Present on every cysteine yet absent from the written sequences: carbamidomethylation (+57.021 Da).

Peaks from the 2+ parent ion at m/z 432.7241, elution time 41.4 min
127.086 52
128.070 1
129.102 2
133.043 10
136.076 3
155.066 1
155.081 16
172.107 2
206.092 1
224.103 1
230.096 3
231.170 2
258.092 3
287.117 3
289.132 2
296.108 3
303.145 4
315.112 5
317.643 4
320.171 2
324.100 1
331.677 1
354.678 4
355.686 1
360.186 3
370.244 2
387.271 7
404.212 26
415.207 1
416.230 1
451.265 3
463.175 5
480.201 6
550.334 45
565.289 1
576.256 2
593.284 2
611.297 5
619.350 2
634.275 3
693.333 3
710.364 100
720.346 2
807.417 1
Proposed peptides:
1. GPCYRLV	98%
Formula: C38H61N11O10S
Theoretical neutral mass: 863.4324 Da
Mass error: +1.5 ppm
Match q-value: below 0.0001
Protein match: Latent-transforming growth factor beta-binding protein 1 (LTBP1, Q14766)
Location: 677-683
Taxon: Homo sapiens
Measured neutral mass: 863.434 Da
Peptide ends: one end was not made by the enzyme
Assigned peaks:
- a2, 127.086
- immonium C(cam), 133.043
- immonium Y, 136.076
- b2, 155.081
- int. PC-CO, 230.096
- y2, 231.170
- int. PC, 258.092
- a3, 287.117
- int. CY-CO, 296.108
- b3, 315.112
- b5²⁺, 317.643
- int. YR, 320.171
- int. CY, 324.100
- y5²⁺, 355.686
- y3-NH3, 370.244
- y3, 387.271
- y6²⁺, 404.212
- int. CYR, 480.201
- y4, 550.334
- int. CYRL, 593.284
- b5, 634.275
- y5-NH3, 693.333
- y5, 710.364
- y6, 807.417

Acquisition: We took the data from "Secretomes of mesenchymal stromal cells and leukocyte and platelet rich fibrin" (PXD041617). Sample origin: Homo sapiens. Digestion protease: trypsin. Instrument and fragmentation method: LTQ Orbitrap Elite, HCD.